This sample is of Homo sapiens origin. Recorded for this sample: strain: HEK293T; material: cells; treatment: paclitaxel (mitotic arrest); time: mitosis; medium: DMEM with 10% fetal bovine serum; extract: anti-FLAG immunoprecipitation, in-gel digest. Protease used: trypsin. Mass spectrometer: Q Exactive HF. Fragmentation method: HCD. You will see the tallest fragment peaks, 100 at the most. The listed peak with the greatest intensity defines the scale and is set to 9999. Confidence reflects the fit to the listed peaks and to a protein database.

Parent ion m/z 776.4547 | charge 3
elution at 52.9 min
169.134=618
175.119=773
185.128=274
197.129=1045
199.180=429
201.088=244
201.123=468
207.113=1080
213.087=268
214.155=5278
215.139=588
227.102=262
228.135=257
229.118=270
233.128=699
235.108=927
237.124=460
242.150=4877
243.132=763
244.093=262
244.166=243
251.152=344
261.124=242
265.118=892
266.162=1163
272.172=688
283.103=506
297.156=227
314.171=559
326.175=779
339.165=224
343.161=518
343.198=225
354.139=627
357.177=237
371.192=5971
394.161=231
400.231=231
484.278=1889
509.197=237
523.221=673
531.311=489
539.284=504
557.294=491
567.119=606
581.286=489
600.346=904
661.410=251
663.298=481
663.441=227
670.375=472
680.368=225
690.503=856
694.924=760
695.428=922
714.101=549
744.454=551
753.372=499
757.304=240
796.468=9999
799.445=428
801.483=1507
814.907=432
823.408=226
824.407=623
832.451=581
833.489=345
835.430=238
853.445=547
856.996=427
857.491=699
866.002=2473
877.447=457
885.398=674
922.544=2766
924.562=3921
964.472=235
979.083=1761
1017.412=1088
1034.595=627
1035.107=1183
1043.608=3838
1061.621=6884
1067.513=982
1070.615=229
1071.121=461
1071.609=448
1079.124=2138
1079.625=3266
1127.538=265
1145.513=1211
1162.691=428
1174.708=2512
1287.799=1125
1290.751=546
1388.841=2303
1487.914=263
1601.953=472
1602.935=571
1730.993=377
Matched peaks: 169.134 int. PV-CO | 175.119 y(1)+ | 197.129 int. PV | 201.088 int. AE | 201.123 int. VT | 214.155 a(2)+ | 215.139 int. TL | 242.150 b(2)+ | 243.132 int. EL | 244.093 int. EN | 251.152 int. IH | 266.162 int. HK | 272.172 y(2)+ | 314.171 int. AEL | 339.165 int. LEN-H2O | 343.161 int. ENV | 343.198 a(3)+ | 357.177 int. LEN | 371.192 b(3)+ | 400.231 y(3)+ | 484.278 b(4)+ | 531.311 y(9)++ | 600.346 y(5)+ | 694.924 y(12)++ | 695.428 y(12)++ isotope | 744.454 y(13)++ | 796.468 y(7)+ | 801.483 y(14)++ | 856.996 y(15)-H2O++ | 857.491 y(15)-NH3++ | 866.002 y(15)++ | 922.544 y(16)++ | 924.562 y(8)+ | 979.083 y(17)++ | 1034.595 y(18)-H2O++ | 1043.608 y(18)++ | 1061.621 y(9)+ | 1070.615 y(19)-NH3++ | 1071.121 y(19)-NH3++ isotope | 1079.124 y(19)++ | 1079.625 y(19)++ isotope | 1174.708 y(10)+ | 1287.799 y(11)+ | 1388.841 y(12)+ | 1487.914 y(13)+ | 1601.953 y(14)+ | 1730.993 y(15)+
Peptide call: (+57.02)-IAELLENVTLIHKPVSLQPR - medium, 80%